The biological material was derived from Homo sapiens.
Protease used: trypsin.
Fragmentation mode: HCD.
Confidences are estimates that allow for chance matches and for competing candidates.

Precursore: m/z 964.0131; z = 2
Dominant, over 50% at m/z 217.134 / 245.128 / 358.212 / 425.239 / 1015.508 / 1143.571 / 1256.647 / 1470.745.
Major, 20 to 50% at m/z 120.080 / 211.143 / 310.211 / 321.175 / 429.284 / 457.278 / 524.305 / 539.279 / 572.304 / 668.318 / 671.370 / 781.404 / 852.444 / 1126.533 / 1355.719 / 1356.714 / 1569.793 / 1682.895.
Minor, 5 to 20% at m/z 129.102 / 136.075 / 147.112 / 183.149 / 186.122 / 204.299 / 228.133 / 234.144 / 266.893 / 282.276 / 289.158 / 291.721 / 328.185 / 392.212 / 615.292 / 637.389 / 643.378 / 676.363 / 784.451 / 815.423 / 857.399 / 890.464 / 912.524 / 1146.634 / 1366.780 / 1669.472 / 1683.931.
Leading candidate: FPLVDVLQYALEFASSK
Confidence: high, 99%
Modified residues: none | Matched intensity: 92% | Bonds covered: 16 of 16 | Protein match: Ubiquitin carboxyl-terminal hydrolase 25 (USP25, Q9UHP3) | Taxon: Homo sapiens | Stretches of unproven order: none
Fragment ions: 147.112 y1; 234.144 y2; 321.175 y3; 392.212 y4; 539.279 y5; 668.318 y6; 781.404 y7; 852.444 y8; 1015.508 y9; 1143.571 y10; 1256.647 y11; 1355.719 y12; 1470.745 y13; 1569.793 y14; 1682.895 y15; 890.464 y16++; 245.128 b2; 358.212 b3; 457.278 b4; 572.304 b5; 671.370 b6; 784.451 b7; 912.524 b8; 1146.634 b10; 129.102 y1-H2O; 1126.533 y10-NH3; 217.134 a2; 429.284 a4; 643.378 a6; 183.149 PL-CO internal; 211.143 PL internal; 310.211 PLV internal; 328.185 LVD internal; 425.239 PLVD internal; 524.305 PLVDV internal; 637.389 PLVDVL internal; 120.080 imm(F); 136.075 imm(Y); 1356.714 y12 M+1